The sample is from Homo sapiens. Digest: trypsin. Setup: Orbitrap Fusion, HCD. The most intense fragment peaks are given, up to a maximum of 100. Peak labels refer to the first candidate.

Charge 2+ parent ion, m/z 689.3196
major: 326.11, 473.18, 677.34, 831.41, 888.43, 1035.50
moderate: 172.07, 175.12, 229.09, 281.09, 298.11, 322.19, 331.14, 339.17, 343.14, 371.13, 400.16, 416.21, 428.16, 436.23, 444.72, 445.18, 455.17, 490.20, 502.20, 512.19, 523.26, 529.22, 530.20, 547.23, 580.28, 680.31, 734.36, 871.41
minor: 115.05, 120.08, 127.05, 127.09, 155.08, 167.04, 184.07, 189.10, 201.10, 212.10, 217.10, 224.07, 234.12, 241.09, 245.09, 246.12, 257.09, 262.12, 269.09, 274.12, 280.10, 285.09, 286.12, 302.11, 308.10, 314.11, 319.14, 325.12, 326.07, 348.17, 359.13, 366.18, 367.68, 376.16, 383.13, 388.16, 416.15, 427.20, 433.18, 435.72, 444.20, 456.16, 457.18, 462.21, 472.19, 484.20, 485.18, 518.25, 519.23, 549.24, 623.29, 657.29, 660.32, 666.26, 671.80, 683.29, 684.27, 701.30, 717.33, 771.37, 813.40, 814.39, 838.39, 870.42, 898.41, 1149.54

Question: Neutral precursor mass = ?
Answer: The neutral mass is 1376.625 Da, from (m/z − 1.00728) × 2.

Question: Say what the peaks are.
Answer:
- y1+, 175.12
- y2+, 322.19
- y3+, 436.23
- y4+, 523.26
- y5+, 580.28
- y6+, 677.34
- y7+, 734.36
- y7++, 367.68
- y8+, 831.41
- y8++, 416.21
- y9+, 888.43
- y9++, 444.72
- y10+, 1035.50
- y10++, 518.25
- y11+, 1149.54
- b2+, 115.05
- b3+, 172.07
- b4+, 229.09
- b5+, 343.14
- b6+, 490.20
- b7+, 547.23
- b9+, 701.30
- y7-NH3+, 717.33
- y8-H2O+, 813.40
- y8-NH3+, 814.39
- y9-H2O+, 870.42
- y9-NH3+, 871.41
- y9-H2O++, 435.72
- y13-H2O++, 623.29
- b5-H2O+, 325.12
- b5-NH3+, 326.11
- b6-H2O+, 472.19
- b6-NH3+, 473.18
- b7-H2O+, 529.22
- b7-NH3+, 530.20
- b9-H2O+, 683.29
- b9-NH3+, 684.27
- a4+, 201.10
- a6+, 462.21
- a7+, 519.23
- precursor-H2O++, 680.31
- GP-CO internal, 127.09
- GP internal, 155.08
- GPG internal, 212.10
- NF-CO internal, 234.12
- NF internal, 262.12
- GGGN internal, 286.12
- GNF internal, 319.14
- GGNF internal, 376.16
- F immonium, 120.08

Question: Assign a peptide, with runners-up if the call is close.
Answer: GGGGNFGPGPGSNFR
Confidence: high
Close rivals: none close

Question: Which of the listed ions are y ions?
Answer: y1, y2, y3, y4, y5, y6, y7, y8, y9, y10 and y11.

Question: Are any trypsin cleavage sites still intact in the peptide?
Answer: No site was missed.

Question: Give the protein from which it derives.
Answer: Heterogeneous nuclear ribonucleoproteins A2/B1 (HNRNPA2B1, P22626), residues 214 to 228.